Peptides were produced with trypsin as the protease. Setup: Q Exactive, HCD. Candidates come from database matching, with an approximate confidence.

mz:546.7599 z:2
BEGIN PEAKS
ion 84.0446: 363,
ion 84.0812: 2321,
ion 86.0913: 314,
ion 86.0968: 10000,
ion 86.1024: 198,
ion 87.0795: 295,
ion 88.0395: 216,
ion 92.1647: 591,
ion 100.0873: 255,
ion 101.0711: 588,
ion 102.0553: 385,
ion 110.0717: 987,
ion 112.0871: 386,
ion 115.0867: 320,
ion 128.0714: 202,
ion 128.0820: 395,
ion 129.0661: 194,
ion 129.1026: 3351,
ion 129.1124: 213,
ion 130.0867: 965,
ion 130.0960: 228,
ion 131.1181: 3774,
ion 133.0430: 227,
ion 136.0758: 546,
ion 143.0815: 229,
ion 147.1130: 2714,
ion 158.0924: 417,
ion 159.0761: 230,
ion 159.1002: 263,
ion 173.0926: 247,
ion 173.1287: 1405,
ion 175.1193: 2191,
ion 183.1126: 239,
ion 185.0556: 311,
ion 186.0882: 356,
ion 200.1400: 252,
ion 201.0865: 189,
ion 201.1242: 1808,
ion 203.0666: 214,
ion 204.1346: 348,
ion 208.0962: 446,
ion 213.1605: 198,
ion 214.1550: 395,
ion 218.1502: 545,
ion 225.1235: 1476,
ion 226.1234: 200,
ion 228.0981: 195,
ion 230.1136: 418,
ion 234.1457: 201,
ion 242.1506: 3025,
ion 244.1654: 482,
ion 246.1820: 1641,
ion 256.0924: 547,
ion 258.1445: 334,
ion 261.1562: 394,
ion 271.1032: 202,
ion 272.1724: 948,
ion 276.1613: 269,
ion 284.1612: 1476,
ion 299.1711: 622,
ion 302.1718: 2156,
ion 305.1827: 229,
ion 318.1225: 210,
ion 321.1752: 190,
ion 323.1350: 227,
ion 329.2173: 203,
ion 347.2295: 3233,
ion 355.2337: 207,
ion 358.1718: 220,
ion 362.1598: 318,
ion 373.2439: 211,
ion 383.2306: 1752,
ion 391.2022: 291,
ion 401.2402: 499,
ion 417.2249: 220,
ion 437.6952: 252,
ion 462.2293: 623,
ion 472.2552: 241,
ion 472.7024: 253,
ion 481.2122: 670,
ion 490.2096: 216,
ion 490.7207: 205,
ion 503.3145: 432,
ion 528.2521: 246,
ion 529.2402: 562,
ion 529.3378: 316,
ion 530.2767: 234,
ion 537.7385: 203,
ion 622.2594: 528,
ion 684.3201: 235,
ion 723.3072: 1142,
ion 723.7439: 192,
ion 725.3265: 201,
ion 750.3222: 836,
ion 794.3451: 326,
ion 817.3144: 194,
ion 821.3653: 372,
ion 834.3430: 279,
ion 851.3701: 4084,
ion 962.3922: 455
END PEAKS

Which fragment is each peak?
y1	147.1130
y2	261.1562
y4	462.2293
y5	622.2594
y6	723.3072
y6 2+	362.1598
y7	794.3451
y8	851.3701
y9 2+	490.2096
b2	242.1506
b3	299.1711
y1-H2O	129.1026
y1-NH3	130.0867
y3-NH3	358.1718
y8-NH3	834.3430
y9-NH3	962.3922
y9-H2O 2+	481.2122
b2-NH3	225.1235
a2	214.1550
internal GAT	230.1136
imm Q-NH3	84.0446
imm K-NH3	84.0812
imm L/I	86.0968
imm Q	101.0711
imm C(cam)	133.0430

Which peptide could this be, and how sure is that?
LQGATC[+57.0215]SNNK 99%

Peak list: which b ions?
b2 and b3.

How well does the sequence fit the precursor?
theoretical_mz=546.7588; error=+2.1 ppm.

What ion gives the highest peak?
m/z 86.0968: imm L/I, the immonium ion of leucine or isoleucine.

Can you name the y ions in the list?
y1, y2, y4, y5, y6, y7, y8 and y9.